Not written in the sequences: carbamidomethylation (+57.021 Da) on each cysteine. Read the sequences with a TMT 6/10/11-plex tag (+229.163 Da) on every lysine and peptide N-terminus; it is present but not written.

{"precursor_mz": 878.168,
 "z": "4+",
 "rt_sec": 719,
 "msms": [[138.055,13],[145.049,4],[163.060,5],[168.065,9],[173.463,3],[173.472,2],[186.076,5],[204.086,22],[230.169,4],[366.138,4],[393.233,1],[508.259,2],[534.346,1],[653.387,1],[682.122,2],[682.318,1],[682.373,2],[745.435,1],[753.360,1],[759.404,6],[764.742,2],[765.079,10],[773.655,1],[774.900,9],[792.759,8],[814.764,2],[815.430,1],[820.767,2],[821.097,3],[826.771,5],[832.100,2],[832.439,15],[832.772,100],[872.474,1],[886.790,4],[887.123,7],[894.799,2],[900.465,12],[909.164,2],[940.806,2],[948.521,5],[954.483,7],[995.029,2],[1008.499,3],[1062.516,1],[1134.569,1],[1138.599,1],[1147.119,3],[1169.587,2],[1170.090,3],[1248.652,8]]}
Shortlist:
#1 YDSSASSTYKPN(HexNAc2Hex5)GTK, 90%
Molecular formula: C138[13C]12H240N23[15N]3O68; Theoretical neutral mass: 3508.6435 Da; Share of listed intensity explained: 69%; Protein match: Aspartic-type endopeptidase-like protein (CTHT_0016370, G0S288); Organism: Chaetomium thermophilum; Neutral mass: 3508.643 Da; Residues the ladder does not order: S6-K10, P11-N12, G13-K15
Annotation:
| m/z | ion |
|---|---|
| 138.055 | HexNAc fragment oxonium |
| 168.065 | HexNAc-2H2O oxonium |
| 186.076 | HexNAc-H2O oxonium |
| 204.086 | HexNAc oxonium |
| 230.169 | tag ion |
| 366.138 | HexHexNAc oxonium |
| 393.233 | b1 |
| 508.259 | b2 |
| 534.346 | y3 |
| 682.318 | b4 |
| 745.435 | y5 |
| 753.360 | b5 |
| 765.079 | Y0^3 |
| 774.900 | b10^2 |
| 832.772 | Y1^3 |
| 900.465 | Y2^3 |
| 954.483 | Y3^3 |
| 1008.499 | Y4^3 |
| 1062.516 | Y5^3 |
| 1147.119 | Y0^2 |
| 1248.652 | Y1^2 |

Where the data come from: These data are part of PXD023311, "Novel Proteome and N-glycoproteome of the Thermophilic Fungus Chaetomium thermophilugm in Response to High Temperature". Species of origin: Thermochaetoides thermophila. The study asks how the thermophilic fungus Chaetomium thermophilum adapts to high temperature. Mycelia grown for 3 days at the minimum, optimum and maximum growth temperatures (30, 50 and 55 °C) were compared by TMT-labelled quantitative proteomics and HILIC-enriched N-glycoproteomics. Sample details: strain: CGMCC 3.17990; material: mycelium; medium: CCM medium; time: 3 days growth; temperature: 30, 50 and 55 °C mixed in one TMT set; fraction: 2. For digestion, trypsin was used. Instrument: Q Exactive Plus, HCD.